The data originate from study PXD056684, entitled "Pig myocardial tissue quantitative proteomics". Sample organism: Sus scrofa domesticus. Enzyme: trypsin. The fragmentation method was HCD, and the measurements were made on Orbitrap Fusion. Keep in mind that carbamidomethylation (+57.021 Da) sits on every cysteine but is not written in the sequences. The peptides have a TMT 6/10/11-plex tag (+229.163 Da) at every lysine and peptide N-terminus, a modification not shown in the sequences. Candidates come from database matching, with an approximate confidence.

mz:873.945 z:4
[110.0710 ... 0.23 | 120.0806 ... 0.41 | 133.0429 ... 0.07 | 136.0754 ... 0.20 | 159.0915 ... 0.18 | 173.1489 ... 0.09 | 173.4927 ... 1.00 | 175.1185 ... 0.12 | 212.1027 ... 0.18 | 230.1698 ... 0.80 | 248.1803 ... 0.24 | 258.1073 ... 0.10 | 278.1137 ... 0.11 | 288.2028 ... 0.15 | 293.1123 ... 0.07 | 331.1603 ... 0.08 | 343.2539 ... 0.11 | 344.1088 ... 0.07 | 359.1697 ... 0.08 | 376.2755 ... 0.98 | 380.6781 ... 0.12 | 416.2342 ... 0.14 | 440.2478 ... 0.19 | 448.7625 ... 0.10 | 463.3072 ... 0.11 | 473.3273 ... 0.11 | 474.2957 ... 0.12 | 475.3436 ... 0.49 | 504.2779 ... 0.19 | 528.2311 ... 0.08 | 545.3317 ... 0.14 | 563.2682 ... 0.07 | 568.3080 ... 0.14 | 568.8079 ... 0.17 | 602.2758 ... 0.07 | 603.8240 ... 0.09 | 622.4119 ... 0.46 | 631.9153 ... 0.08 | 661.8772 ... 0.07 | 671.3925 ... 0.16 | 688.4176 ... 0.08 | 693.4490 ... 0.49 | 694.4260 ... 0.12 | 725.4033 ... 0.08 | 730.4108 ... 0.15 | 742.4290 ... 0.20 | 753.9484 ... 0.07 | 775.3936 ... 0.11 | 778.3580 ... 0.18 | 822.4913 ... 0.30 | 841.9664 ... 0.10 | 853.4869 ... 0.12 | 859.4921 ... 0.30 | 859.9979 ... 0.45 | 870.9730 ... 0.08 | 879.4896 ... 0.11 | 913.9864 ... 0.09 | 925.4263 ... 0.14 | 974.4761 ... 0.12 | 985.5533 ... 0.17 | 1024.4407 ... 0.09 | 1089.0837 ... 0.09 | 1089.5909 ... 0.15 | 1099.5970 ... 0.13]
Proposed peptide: ADM(ox)NTFPNFTFEDPKFEAVEKPQS
ID confidence: highly likely, 90%
Calculated monoisotopic mass: 3491.7528 Da; Bond coverage: 7 of 23; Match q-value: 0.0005; Protein: ATP synthase peripheral stalk subunit F6, mitochondrial (ATP5PF, P13618); Position in protein: 53-76; Protein's organism: Sus scrofa; Neutral mass: 3491.751 Da
Explained peaks:
331.1603 → y3
688.4176 → y4
859.4921 → y11²⁺
416.2342 → b2
563.2682 → b3
778.3580 → b5
925.4263 → b6
671.3925 → y4-NH3
120.0806 → immonium F
230.1698 → intact tag
859.9979 → y11²⁺ 13C